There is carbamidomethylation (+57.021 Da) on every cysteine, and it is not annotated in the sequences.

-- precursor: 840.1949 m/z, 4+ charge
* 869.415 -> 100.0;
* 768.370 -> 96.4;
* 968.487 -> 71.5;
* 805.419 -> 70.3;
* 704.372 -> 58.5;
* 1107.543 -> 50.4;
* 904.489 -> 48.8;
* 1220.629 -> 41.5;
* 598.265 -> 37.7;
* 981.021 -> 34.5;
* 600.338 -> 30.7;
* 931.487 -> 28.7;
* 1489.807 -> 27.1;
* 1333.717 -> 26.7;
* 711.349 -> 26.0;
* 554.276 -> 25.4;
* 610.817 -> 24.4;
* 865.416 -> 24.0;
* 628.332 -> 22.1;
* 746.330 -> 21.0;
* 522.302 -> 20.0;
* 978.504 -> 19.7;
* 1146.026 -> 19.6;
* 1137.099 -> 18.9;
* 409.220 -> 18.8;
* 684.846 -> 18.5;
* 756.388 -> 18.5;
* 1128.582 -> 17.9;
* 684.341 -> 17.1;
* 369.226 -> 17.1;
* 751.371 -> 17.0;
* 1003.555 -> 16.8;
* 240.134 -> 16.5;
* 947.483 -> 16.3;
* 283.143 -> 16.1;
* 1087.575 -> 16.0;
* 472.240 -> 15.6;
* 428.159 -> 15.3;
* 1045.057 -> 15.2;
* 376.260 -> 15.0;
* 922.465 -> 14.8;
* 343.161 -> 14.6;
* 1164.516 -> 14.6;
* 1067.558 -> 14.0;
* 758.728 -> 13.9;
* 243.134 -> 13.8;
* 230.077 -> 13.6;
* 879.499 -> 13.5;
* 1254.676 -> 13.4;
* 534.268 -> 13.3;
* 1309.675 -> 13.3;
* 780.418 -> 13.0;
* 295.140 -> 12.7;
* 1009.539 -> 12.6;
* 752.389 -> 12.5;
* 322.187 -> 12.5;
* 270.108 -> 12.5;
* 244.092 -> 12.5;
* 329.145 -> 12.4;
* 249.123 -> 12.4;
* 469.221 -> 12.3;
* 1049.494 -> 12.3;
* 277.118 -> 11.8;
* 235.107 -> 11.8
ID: GTLHLNDNLEILGVKEDVQTTVVTGIEM(+15.99)FR (confidence 0.99)
Modifications: oxidation on M28
Cleavages seen: 20 of 29
Organism: Roseburia intestinalis
Neutral mass: 3356.750 Da
Residues the ladder does not order: G1-H4, N6-D7, G13-V14, K15-D17, F29-R30
Peak assignments: y2 = 322.187, y3 = 469.221, y4 = 598.265, y5 = 711.349, y6 = 768.370, y7 = 869.415, y8 = 968.487, y9 = 1067.558, b4 = 409.220, b5 = 522.302, b7 = 751.371, b8 = 865.416, b9 = 978.504, b10 = 1107.543, b10(2+) = 554.276, b11 = 1220.629, b11(2+) = 610.817, b12 = 1333.717, b14 = 1489.807, b17(2+) = 931.487, b18(2+) = 981.021, b19(2+) = 1045.057, y4-CH4SO = 534.268, y6-CH4SO = 704.372, y7-CH4SO = 805.419, y8-CH4SO = 904.489, y9-CH4SO = 1003.555, b21-H2O(2+) = 1137.099, ND internal = 230.077, LE internal = 243.134, LND internal = 343.161, VKED internal = 472.240

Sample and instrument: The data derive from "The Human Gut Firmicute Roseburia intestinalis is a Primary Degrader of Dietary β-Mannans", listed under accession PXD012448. The sample was taken from Roseburia intestinalis L1-82. Sample conditions: strain: L1-82; genome: PRJNA30005; medium: YCFA with 0.5% glucose; time: mid-exponential phase. Proteolysis: trypsin. These are HCD spectra acquired on Q Exactive.